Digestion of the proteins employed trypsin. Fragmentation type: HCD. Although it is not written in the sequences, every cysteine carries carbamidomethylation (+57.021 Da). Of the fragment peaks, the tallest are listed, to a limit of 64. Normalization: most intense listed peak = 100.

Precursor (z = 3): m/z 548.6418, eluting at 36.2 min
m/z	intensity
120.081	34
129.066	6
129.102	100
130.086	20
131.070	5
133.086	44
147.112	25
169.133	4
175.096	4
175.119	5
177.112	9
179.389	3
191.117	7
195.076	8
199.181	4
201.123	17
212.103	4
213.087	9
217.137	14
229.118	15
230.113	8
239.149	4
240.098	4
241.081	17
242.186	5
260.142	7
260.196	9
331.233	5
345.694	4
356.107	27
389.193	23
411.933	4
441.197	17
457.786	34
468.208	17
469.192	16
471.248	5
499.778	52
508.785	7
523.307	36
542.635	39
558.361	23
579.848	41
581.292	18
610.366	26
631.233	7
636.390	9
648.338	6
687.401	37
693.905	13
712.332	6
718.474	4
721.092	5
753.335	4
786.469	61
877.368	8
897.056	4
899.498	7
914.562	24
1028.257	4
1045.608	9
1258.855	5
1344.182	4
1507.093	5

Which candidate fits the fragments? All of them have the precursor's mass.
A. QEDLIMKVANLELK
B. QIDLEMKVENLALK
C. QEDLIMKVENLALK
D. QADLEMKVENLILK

C = QEDLIMKVENLALK. b and y ions matched to peaks: 11 for A, 10 for B, 13 for C and 2 for D.

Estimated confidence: firm, 99%
Ions assigned: 129.102 is y(1)-H2O, 130.086 is y(1)-NH3, 147.112 is y(1), 201.123 is int(DL-CO), 229.118 is int(DL), 230.113 is a(2), 240.098 is b(2)-H2O, 241.081 is b(2)-NH3, 242.186 is y(2)-H2O, 260.142 is int(MK), 260.196 is y(2), 331.233 is y(3), 356.107 is b(3)-NH3, 457.786 is y(8)^2+, 468.208 is b(4)-H2O, 469.192 is b(4)-NH3, 523.307 is y(9)^2+, 542.635 is p-H2O^3+, 558.361 is y(5), 579.848 is y(10)^2+, 581.292 is b(5)-H2O, 636.390 is y(11)^2+, 648.338 is b(11)-H2O^2+, 687.401 is y(6), 693.905 is y(12)^2+, 712.332 is b(6)-H2O, 786.469 is y(7), 914.562 is y(8), 1045.608 is y(9)